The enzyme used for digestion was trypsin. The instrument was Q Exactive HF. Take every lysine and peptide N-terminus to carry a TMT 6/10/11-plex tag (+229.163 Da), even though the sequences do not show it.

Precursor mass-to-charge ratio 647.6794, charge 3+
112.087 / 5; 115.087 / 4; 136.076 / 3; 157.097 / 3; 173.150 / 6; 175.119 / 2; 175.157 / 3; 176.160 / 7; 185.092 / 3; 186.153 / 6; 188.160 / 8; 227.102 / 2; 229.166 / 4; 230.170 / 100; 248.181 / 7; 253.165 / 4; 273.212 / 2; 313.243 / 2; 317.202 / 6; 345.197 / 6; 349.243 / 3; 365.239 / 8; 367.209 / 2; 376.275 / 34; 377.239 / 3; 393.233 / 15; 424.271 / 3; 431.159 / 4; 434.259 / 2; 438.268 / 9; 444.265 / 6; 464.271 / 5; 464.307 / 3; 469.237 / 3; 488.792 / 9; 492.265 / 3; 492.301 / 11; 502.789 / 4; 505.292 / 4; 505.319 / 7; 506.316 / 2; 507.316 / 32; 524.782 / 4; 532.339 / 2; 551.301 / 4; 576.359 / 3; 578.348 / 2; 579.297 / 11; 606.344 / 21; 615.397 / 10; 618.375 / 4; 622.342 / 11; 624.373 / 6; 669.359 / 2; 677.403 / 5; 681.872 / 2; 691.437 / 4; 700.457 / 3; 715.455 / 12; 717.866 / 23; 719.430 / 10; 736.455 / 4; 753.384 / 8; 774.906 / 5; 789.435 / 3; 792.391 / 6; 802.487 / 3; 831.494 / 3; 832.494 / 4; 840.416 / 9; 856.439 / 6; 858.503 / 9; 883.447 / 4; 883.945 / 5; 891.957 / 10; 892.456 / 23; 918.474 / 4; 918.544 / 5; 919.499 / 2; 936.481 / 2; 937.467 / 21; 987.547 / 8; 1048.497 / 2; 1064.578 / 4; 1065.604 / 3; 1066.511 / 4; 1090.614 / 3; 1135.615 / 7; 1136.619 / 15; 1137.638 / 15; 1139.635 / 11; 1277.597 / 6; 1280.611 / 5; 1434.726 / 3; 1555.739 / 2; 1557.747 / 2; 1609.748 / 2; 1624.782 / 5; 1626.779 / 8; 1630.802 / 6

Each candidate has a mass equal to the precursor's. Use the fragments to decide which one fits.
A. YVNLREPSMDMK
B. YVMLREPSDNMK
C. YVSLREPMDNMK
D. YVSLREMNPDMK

A. Number of matched b and y ions: 17 for A, 8 for B, 8 for C and 9 for D.

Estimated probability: 0.99
Marked peaks: y1 = 376.275, y2 = 507.316, y3 = 622.342, y4 = 753.384, y5 = 840.416, y6 = 937.467, y6++ = 469.237, y7 = 1066.511, y11++ = 774.906, b1 = 393.233, b2 = 492.301, b3 = 606.344, b4 = 719.430, b5++ = 438.268, b6++ = 502.789, b10 = 1434.726, b10++ = 717.866, y7-H2O = 1048.497, b5-NH3 = 858.503, b6-NH3 = 987.547, a1 = 365.239, a2 = 464.307, a3 = 578.348, a4 = 691.437, internal PSMD = 431.159, imm R-NH3 = 112.087, imm Y = 136.076, cleaved tag = 230.170